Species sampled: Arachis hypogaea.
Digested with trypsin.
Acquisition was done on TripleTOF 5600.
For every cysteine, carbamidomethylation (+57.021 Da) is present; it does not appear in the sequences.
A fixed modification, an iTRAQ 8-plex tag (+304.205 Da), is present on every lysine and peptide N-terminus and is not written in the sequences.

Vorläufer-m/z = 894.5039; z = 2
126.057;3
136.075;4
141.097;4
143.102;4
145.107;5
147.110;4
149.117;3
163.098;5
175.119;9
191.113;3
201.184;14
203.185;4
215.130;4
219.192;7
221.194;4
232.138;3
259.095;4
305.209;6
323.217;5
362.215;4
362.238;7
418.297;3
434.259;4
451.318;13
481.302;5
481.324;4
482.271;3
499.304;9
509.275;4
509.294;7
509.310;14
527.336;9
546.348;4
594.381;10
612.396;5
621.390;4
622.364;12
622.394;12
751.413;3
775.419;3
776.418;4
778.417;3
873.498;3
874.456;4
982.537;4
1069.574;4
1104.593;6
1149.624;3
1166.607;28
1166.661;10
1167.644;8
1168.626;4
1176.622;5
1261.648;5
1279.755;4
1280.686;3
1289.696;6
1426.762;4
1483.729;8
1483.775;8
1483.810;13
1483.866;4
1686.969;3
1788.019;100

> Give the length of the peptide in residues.
Its length is 14 residues.

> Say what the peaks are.
175.119	y1 +R
499.304	y4 +PVQ
612.396	y5 +I
982.537	y9
1069.574	y10 +S
1166.607	y11 +P
1426.762	y13 +FL
362.238	b1 +G
509.310	b2 +F
622.394	b3 +L
1176.622	b9
1289.696	b10 +I
482.271	y4-NH3
481.302	a2
594.381	a3

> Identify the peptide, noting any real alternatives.
GFLPSGPSEIPVQR
Reliability: 99%

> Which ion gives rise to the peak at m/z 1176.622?
The peak at m/z 1176.622 belongs to b9, i.e. the first 9 residues (GFLPSGPSE), charge 1+.

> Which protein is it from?
sterol 3beta-glucosyltransferase (Ahy_A02g007436, A0A445ECG6), residues 323 to 336 (other genes whose proteins hold it: 1).

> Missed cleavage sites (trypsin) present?
Zero missed sites.